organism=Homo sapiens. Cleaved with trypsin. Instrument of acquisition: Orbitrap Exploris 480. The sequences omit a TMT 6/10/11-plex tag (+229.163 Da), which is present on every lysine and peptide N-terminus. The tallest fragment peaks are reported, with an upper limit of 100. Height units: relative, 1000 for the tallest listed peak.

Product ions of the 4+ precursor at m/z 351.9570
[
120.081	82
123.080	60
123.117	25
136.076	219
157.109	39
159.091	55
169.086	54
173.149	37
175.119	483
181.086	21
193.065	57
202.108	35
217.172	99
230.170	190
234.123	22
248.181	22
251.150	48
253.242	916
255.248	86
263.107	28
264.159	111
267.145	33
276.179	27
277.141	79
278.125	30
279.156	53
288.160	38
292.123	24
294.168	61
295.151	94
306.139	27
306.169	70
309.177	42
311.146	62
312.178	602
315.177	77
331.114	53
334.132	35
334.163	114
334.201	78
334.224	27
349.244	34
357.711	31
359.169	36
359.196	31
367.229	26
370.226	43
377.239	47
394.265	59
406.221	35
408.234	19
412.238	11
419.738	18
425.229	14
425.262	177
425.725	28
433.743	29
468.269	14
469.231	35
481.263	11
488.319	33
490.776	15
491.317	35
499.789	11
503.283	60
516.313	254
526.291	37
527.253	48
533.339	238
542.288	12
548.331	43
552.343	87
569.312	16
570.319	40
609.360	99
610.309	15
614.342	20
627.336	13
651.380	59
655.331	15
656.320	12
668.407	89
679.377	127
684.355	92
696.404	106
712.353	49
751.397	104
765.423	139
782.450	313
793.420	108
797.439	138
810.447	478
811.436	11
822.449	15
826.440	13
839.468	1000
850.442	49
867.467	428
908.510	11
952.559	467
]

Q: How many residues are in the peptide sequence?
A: 9 residues.

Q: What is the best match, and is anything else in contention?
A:
1. FRYNGLIHR: 0.99

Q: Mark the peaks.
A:
* 120.08 = immonium F
* 136.08 = immonium Y
* 157.11 = y1-H2O
* 175.12 = y1
* 230.17 = whole tag
* 294.17 = y2-H2O
* 295.15 = y2-NH3
* 312.18 = y2
* 349.24 = a1
* 377.24 = b1
* 408.23 = y3-NH3
* 425.23 = b5-H2O(2+)
* 425.26 = y3
* 425.73 = b5-NH3(2+)
* 490.78 = b6(2+)
* 516.31 = b2-NH3
* 533.34 = b2
* 668.41 = a3
* 679.38 = b3-NH3
* 696.40 = b3
* 782.45 = a4
* 793.42 = b4-NH3
* 810.45 = b4
* 839.47 = a5
* 850.44 = b5-NH3
* 867.47 = b5

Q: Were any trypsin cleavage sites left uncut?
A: Count: 1. Location: after R2.

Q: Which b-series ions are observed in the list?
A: b1, b2, b3, b4, b5 and b6.